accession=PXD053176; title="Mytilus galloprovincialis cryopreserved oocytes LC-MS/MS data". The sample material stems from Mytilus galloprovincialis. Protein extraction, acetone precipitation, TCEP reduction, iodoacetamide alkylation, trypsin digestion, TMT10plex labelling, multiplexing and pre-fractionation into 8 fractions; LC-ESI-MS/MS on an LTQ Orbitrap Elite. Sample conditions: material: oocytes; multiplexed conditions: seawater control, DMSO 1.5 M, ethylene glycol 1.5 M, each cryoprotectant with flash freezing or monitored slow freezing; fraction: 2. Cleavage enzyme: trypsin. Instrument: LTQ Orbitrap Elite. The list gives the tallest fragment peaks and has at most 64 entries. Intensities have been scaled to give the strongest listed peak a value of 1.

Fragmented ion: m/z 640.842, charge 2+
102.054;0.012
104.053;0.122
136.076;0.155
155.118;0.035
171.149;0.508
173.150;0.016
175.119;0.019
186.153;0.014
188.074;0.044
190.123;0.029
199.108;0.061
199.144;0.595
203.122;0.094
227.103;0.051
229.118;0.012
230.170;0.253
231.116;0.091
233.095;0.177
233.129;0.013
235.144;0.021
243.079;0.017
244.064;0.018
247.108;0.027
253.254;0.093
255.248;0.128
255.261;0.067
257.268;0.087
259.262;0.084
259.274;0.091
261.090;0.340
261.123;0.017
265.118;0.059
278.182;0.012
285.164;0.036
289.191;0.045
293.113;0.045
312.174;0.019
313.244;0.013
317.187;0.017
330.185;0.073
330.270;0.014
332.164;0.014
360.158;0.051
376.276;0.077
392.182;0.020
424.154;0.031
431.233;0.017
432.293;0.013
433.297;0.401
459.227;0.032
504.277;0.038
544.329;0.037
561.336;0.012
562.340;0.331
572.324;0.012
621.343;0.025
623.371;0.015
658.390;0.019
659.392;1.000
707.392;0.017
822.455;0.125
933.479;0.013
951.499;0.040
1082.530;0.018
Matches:
#1 VVMEYPEGK[TMT6plex] | 0.99
Mods: a TMT 6/10/11-plex tag on K9
Calculated monoisotopic mass: 1279.6685 Da
Fragment ions: y4 659.392; b2 199.144; a2 171.149; y2 433.297; ME internal 261.090; y3 562.340; cleaved tag 230.170; ME-CO internal 233.095; immonium Y 136.076; y5 822.455; immonium M 104.053; VM-CO internal 203.122; VM internal 231.116; y1 376.276; b3 330.185; PE-CO internal 199.108; EY-CO internal 265.118; PE internal 227.103; VME internal 360.158; EY internal 293.113; y6 951.499; y3-H2O 544.329; b4 459.227; MEY internal 424.154; b3-H2O 312.174; y7 1082.530; ME-H2O internal 243.079; a4 431.233; YP internal 261.123; y6-H2O 933.479; YP-CO internal 233.129; immonium E 102.054